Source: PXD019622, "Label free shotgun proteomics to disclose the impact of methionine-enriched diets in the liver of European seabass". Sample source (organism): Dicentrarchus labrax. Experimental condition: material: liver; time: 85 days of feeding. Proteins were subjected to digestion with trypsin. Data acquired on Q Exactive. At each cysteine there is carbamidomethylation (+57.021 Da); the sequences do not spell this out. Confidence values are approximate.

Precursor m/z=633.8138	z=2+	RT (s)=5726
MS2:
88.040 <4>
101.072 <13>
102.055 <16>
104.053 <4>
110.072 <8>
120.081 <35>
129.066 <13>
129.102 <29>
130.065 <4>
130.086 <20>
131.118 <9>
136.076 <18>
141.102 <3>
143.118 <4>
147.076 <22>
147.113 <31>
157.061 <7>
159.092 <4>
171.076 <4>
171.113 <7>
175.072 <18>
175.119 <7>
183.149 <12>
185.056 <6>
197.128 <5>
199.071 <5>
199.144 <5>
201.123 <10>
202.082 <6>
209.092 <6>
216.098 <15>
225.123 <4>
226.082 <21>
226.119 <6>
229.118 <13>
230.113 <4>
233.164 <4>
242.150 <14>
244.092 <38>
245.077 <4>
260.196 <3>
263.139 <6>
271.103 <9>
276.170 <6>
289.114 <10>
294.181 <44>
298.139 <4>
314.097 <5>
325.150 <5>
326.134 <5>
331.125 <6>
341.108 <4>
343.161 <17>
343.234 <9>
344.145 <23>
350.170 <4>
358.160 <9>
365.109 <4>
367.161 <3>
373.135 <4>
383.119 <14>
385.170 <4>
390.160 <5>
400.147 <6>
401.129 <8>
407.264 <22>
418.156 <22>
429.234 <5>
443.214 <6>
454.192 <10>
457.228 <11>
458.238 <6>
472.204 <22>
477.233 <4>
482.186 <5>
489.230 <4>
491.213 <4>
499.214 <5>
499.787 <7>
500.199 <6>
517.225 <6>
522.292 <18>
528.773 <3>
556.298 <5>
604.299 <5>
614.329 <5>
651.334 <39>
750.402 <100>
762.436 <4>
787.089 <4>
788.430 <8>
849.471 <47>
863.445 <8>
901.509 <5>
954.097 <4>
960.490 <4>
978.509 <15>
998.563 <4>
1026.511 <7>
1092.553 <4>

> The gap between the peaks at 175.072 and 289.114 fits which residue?
The match is asparagine (N): gap 114.042, residue mass 114.043.

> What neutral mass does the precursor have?
Take the m/z, subtract 1.00728, multiply what remains by 2, and you get 1265.613 Da.

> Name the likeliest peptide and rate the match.
SSNEVVEDLFK - near certain, 99%

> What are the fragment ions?
ion	m/z
imm(D)	88.040
imm(E)	102.055
imm(F)	120.081
y1-H2O	129.102
y1-NH3	130.086
a2	147.076
y1	147.113
b2-H2O	157.061
b2	175.072
internal-VV	199.144
internal-EV-CO	201.123
internal-SN	202.082
internal-NE-CO	216.098
internal-NE-H2O	226.082
internal-EV	229.118
internal-NE	244.092
internal-ED	245.077
b3-H2O	271.103
y2-H2O	276.170
b3	289.114
y2	294.181
internal-NEV-H2O	325.150
internal-VED-H2O	326.134
internal-SNE	331.125
internal-NEV	343.161
internal-VED	344.145
internal-EDL	358.160
a4	390.160
b4-H2O	400.147
b4-NH3	401.129
y3	407.264
b4	418.156
internal-VVED	443.214
internal-EVVE	457.228
a5	489.230
b5-H2O	499.214
b5-NH3	500.199
b5	517.225
y4	522.292
y5	651.334
y6	750.402
y7	849.471
y8	978.509
y9	1092.553

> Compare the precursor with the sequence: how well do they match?
The expected m/z is 633.8142, making the error -0.7 ppm.